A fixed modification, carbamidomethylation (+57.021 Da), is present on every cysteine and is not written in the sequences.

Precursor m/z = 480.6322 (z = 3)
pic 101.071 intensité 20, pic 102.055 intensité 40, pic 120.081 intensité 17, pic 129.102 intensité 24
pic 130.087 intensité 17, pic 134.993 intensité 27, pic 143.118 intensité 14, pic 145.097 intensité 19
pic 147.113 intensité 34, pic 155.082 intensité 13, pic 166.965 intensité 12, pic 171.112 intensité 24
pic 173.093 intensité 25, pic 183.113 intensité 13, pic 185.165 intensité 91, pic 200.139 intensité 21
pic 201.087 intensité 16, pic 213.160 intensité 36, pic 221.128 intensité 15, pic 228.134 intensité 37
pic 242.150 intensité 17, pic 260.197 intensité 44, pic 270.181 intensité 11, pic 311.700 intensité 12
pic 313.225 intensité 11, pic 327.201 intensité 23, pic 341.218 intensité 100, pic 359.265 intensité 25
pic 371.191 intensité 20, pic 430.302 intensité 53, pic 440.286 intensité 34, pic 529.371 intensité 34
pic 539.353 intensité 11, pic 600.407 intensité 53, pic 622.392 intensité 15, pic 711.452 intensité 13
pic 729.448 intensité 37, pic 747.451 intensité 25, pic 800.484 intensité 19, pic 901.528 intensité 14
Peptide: IVQVVTAEAVAVLK
Chance of being right: 0.99
Not ruled out: none
PTMs: none | Chemical formula: C66H118N16O19 | Theoretical neutral mass: 1438.8759 Da | Mass error: -0.8 ppm | Explained intensity: 88% | Protein match: Microtubule-associated protein 2 (Map2, P20357) | Position in protein: 94-107 | Organism: Mus musculus | Observed mass: 1438.875 Da | Stretches of unproven order: I1-V2
Assigned peaks: b3 (341.218), a2 (185.165), y6 (600.407), y4 (430.302), y2 (260.197), E immonium (102.055), int(VQ) (228.134), y7 (729.448), b2 (213.160), b4 (440.286), y1 (147.113), y5 (529.371), y3 (359.265), int(TA) (173.093), y1-H2O (129.102), int(AV) (171.112), int(VQV) (327.201), int(VQ-CO) (200.139), Q immonium (101.071), int(AEAV) (371.191), int(TA-CO) (145.097), y8 (800.484), y1-NH3 (130.087), int(AVA) (242.150), int(AE) (201.087), b6-H2O (622.392), int(AV-CO) (143.118), y9 (901.528), int(TA-H2O) (155.082), b5 (539.353), int(VAV) (270.181), a3 (313.225)

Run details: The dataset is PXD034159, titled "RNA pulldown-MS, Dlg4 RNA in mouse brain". The sample analysed here came from Mus musculus. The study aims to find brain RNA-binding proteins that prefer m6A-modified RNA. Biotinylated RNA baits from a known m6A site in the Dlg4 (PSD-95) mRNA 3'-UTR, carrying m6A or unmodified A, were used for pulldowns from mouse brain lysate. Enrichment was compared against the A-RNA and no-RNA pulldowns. Sample details: material: brain lysate; extract: RNA pulldown eluate (biotin elution). Digested with trypsin. Instrument for these spectra: Q Exactive HF.